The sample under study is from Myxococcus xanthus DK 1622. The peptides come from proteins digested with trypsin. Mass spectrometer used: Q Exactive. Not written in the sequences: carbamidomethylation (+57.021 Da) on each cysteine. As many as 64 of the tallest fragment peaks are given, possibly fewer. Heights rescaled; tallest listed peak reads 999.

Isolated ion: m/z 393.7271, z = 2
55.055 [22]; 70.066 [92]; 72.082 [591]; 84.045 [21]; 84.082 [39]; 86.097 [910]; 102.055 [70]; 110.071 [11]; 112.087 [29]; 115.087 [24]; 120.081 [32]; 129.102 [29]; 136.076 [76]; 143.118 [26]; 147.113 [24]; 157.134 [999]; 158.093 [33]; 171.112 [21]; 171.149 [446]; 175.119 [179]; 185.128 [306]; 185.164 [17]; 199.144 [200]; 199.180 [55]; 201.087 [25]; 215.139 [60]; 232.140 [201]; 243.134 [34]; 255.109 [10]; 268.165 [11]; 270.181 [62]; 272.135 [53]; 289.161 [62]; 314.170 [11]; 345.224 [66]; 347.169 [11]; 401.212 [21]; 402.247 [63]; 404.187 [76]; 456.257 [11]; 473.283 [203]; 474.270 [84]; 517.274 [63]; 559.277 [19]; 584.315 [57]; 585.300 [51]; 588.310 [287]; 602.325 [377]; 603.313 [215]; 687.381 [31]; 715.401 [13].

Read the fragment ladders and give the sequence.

The precursor ion at m/z 393.7271 carries charge 2+, so its neutral mass is 785.440 Da.

The y-ion series, read from the C-terminus, with a start of 19.018 (water plus a proton):
y1 175.119: +156.101 = R
y2 232.140: +57.021 = G
y3 347.169: +115.029 = D
y4 404.187: +57.018 = G
y5 517.274: +113.087 = L/I
y6 588.310: +71.036 = A
y7 687.381: +99.071 = V
Delta (MH+ - last y): 99.07 = V

The b series is read from the N-terminus and starts from a proton (1.007):
b2 199.144: +198.137 = possibly V + V
b3 270.181: +71.037 = A

Peptide matched to the spectrum: VVALGDGR, computed mass 785.440 Da. Caveat: nothing in these steps tells L from I.

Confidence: confident
Fragment matches: {"175.119": "y1", "232.140": "y2", "347.169": "y3", "404.187": "y4", "517.274": "y5", "588.310": "y6", "687.381": "y7", "199.144": "b2", "270.181": "b3", "158.093": "y1-NH3", "171.149": "a2", "143.118": "int(VA-CO)", "171.112": "int(VA)", "72.082": "V immonium", "86.097": "L/I immonium", "112.087": "R-NH3 immonium"}
Another precursor seems to contribute: ALEAINR [z=2] - b2 185.128, y2 289.161, b3 314.170, y3 402.247, y4 473.283, y5 602.325